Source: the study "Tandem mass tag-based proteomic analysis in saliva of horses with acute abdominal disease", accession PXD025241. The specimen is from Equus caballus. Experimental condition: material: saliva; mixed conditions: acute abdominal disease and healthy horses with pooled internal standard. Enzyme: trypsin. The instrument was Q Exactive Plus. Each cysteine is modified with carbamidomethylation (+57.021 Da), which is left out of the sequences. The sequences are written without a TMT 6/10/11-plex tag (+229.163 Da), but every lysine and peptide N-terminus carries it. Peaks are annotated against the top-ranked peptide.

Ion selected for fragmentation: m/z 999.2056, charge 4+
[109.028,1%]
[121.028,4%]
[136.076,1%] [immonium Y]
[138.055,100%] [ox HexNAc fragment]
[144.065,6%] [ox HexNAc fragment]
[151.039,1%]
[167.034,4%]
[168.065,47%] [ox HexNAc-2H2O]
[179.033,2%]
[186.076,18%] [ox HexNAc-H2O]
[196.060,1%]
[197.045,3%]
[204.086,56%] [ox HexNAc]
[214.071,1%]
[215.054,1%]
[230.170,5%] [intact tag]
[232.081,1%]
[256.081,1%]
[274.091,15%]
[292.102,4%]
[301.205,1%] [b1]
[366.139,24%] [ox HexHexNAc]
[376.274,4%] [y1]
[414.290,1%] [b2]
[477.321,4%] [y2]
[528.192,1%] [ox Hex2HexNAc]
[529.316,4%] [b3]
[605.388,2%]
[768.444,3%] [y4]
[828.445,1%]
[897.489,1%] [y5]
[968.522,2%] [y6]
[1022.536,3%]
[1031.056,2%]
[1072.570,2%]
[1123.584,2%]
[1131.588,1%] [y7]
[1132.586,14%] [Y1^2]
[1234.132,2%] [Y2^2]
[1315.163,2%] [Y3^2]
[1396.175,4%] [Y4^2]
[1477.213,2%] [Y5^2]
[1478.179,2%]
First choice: ALDNSSLYAEYQTK carrying about 1931 Da of N-glycan of unsettled composition, taking the precursor as the M+2 isotope peak
Assignment confidence: 90%
Could also be: none
Measured neutral mass: 3992.793 Da